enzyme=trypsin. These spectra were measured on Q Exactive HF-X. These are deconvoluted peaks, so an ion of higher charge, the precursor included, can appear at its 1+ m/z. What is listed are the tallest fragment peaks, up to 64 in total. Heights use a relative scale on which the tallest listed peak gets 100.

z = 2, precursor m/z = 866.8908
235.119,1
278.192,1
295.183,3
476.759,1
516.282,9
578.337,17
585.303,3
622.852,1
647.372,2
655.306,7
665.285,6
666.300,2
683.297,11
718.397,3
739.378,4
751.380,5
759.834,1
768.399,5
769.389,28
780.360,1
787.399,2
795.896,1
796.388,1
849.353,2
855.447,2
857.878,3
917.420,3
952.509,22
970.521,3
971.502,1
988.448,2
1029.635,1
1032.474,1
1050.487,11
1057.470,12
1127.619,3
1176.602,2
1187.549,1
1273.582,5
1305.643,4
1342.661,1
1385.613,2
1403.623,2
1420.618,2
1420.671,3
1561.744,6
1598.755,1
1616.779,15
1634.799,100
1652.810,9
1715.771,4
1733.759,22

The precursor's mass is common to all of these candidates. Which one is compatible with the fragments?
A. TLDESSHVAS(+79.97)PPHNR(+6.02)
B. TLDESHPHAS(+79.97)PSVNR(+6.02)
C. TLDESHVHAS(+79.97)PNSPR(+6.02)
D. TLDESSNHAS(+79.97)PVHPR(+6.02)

(B)
How many b and y ions does each candidate match? 4 for A, 10 for B, 6 for C and 4 for D.

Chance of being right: 99%
Peak identities:
- y2, 295.183
- y5, 578.337
- y9, 1050.487
- y10, 1187.549
- y12, 1403.623
- y13^2+, 759.834
- b6, 683.297
- b7, 780.360
- b8, 917.420
- b9, 988.448
- y7-98, 718.397
- y8-98, 855.447
- y9-98, 952.509
- y9-18, 1032.474
- y9-98^2+, 476.759
- y11-98, 1176.602
- y12-98, 1305.643
- y12-18, 1385.613
- y13-98, 1420.671
- b6-18, 665.285
- b10-98, 1057.470
- b13-18, 1420.618
- a6, 655.306
- precursor-18^2+, 857.878